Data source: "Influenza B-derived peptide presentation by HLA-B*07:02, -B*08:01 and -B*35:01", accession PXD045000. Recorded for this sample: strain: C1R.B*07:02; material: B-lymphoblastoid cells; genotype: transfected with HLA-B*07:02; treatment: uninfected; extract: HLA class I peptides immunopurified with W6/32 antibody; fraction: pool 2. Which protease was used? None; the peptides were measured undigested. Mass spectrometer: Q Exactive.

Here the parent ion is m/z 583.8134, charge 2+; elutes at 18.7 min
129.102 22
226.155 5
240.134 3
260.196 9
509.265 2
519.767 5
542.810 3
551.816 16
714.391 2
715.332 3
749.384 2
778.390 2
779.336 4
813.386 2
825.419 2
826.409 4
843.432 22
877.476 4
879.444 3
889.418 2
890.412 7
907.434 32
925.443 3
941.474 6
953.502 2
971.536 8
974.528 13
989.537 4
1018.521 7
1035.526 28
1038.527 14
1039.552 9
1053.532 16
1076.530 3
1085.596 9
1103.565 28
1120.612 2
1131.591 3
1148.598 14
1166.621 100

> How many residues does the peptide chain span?
Peptide length = 9 residues.

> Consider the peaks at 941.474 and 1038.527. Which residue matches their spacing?
A gap of 97.053 fits proline (P), residue mass 97.053.

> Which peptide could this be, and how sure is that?
1) KPKM[+15.9949]NYEKL [98%]

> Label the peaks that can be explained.
226.155 -> b2, 260.196 -> y2, 509.265 -> b8-H2O²⁺, 519.767 -> y8²⁺, 551.816 -> prec-CH4SO²⁺, 714.391 -> b6-CH4SO, 749.384 -> y6-CH4SO, 778.390 -> b6, 779.336 -> int. PKM[+15.9949]NYE, 813.386 -> y6, 843.432 -> b7-CH4SO, 877.476 -> y7-CH4SO, 889.418 -> b7-H2O, 890.412 -> b7-NH3, 907.434 -> b7, 941.474 -> y7, 971.536 -> b8-CH4SO, 974.528 -> y8-CH4SO, 1035.526 -> b8, 1038.527 -> y8, 1166.621 -> prec